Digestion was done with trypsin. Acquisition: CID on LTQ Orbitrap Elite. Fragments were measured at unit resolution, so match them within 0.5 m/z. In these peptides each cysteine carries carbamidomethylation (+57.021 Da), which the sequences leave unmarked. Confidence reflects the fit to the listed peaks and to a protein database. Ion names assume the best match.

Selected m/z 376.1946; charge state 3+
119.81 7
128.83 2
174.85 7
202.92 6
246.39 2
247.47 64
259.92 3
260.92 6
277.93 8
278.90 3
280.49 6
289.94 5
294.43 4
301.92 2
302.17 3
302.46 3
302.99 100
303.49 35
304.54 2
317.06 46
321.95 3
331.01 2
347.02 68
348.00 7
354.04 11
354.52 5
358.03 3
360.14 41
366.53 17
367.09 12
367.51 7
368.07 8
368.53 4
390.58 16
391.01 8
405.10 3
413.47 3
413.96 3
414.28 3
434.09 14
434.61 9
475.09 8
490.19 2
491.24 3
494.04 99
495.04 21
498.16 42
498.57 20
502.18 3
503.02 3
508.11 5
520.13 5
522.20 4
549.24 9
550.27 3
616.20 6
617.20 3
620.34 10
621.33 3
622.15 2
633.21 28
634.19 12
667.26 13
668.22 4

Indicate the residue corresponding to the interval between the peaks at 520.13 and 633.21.
The spacing comes out at 113.08. That corresponds to leucine or isoleucine (L/I), residue mass 113.08.

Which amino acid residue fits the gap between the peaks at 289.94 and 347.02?
A difference of 57.08 is observed; it matches glycine (G), residue mass 57.02.

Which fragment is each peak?
y2 289.94
y3 347.02
y4 494.04
y4^2 247.47
y7^2 434.09
y8^2 498.16
b2 259.92
b4 520.13
b5 633.21
b5^2 317.06
b6^2 390.58
y4 isotope 495.04
b5 isotope 634.19

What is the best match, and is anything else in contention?
MKPYIFGDR (near certain, 99%)

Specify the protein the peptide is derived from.
Small ribosomal subunit protein uS2 (rpsB, B5ZN83, Rhizobium leguminosarum), residues 29 to 37; the same sequence is also encoded elsewhere (other genes: 1).

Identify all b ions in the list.
b2, b4, b5 and b6.

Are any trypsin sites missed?
It has none.